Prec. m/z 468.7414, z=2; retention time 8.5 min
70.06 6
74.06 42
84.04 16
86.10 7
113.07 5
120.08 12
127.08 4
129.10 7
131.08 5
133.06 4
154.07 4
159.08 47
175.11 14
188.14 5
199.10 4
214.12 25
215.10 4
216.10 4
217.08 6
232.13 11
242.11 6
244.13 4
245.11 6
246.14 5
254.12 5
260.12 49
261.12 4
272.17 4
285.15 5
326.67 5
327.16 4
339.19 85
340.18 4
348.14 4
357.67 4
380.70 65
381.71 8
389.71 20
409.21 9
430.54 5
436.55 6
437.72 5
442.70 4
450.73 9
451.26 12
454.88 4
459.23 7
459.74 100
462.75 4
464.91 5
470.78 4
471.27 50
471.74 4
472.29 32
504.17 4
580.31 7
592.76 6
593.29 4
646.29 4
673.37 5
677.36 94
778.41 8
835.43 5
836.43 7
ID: TGTPEYIR (confidence 99%)
Modifications: none | Chemical formula: C41H65N11O14 | Monoisotopic mass: 935.4712 Da | Order taken from the database: Y6-R8
Peak annotations: parent-H2O++ at 459.74; y5 at 677.36; y5++ at 339.19; y6-H2O++ at 380.70; b3 at 260.12; b2 at 159.08; a1 at 74.06; y6++ at 389.71; immonium E-H2O at 84.04; y3 at 451.26; a3 at 232.13; y7-H2O++ at 409.21; y6 at 778.41; y4 at 580.31; immonium L/I at 86.10; immonium P at 70.06; b3-H2O at 242.11; a2 at 131.08; y7 at 835.43

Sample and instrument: Sample species: Methylotuvimicrobium alcaliphilum 20Z. The study asks how a Methylotuvimicrobium alcaliphilum strain adapted by laboratory evolution to tolerate rhamnolipids differs from its parent when grown on methane without rhamnolipids. The wild-type and adapted (DASS) strains were grown in triplicate in Pi medium under methane–air, and cells were harvested at 24 and 48 h for whole-proteome analysis. Proteomic results were combined with metabolite and fatty acid measurements. Sample conditions: material: cells; medium: Pi medium with methane. enzyme=trypsin. Measured on 6550 iFunnel Q-TOF LC/MS.